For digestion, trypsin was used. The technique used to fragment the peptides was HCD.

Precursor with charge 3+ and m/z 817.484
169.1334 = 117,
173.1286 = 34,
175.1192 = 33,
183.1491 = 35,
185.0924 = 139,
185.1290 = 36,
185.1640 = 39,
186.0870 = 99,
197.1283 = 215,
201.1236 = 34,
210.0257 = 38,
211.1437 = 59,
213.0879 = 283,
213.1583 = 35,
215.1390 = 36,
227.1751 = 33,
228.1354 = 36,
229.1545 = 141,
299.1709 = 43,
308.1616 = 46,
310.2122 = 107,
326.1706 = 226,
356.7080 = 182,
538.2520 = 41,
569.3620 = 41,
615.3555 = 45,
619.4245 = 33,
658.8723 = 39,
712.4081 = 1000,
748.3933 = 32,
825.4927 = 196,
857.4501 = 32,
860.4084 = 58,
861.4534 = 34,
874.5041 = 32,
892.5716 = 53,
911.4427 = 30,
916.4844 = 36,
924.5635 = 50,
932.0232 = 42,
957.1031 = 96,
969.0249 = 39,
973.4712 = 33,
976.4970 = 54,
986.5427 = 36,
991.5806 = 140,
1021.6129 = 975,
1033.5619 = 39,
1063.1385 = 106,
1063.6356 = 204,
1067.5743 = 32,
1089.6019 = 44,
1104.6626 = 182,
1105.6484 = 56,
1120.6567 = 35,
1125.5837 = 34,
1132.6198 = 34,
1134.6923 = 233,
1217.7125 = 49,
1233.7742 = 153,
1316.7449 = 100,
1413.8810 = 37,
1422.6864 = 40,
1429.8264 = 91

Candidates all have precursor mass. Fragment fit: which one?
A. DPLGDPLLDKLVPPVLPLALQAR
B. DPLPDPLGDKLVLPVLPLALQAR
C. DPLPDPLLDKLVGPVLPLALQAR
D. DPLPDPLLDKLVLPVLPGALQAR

It's D: DPLPDPLLDKLVLPVLPGALQAR.

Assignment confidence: very strong, 99%
Labelled peaks: 169.1334 = int PV-CO | 175.1192 = y1 | 183.1491 = int PL-CO | 185.0924 = a2 | 185.1290 = int AL | 185.1640 = int LV-CO | 197.1283 = int PV | 211.1437 = int PL | 213.0879 = b2 | 213.1583 = int LV | 227.1751 = int LL | 308.1616 = b3-H2O | 310.2122 = int VLP | 326.1706 = b3 | 356.7080 = y7^2 | 538.2520 = b5 | 615.3555 = y6 | 658.8723 = b12^2 | 712.4081 = y7 | 748.3933 = b7 | 825.4927 = y8 | 924.5635 = y9 | 957.1031 = y18^2 | 976.4970 = b9 | 1021.6129 = y10 | 1063.1385 = y20^2 | 1063.6356 = y20^2 isotope | 1134.6923 = y11 | 1233.7742 = y12 | 1316.7449 = b12 | 1429.8264 = b13